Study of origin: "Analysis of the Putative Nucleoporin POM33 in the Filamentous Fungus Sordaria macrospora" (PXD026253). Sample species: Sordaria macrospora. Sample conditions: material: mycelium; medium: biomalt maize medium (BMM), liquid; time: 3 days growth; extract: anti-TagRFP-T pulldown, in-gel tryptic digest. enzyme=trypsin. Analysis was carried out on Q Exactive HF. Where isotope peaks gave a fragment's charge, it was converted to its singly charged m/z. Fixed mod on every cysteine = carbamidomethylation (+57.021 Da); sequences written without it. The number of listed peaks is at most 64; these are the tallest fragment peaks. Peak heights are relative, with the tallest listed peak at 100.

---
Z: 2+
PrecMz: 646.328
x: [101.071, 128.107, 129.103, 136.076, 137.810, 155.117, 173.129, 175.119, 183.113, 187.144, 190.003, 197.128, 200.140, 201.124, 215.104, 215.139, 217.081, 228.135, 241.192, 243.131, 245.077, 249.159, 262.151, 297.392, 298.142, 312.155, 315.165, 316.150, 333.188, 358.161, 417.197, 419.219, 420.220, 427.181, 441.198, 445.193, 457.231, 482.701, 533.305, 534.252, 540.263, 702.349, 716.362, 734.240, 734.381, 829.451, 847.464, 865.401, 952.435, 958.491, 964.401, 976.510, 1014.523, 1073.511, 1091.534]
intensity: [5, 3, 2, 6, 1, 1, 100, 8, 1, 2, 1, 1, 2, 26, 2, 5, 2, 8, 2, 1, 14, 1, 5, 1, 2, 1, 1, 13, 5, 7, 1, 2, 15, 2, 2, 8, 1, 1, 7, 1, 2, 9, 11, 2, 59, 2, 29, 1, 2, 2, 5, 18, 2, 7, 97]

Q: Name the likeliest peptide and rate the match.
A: TVDELSNLSASR [0.99]

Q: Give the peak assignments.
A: 175.119 y1; 262.151 y2; 333.188 y3; 420.220 y4; 533.305 y5; 734.381 y7; 847.464 y8; 976.510 y9; 1091.534 y10; 201.124 b2; 316.150 b3; 445.193 b4; 716.362 y7-H2O; 829.451 y8-H2O; 958.491 y9-H2O; 183.113 b2-H2O; 298.142 b3-H2O; 427.181 b4-H2O; 540.263 b5-H2O; 173.129 a2; 417.197 a4; 200.140 internal-NL-CO; 215.104 internal-VD; 217.081 internal-DE-CO; 228.135 internal-NL; 245.077 internal-DE; 315.165 internal-LSN; 358.161 internal-DEL; 457.231 internal-VDEL

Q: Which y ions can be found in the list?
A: y1, y2, y3, y4, y5, y7, y8, y9 and y10.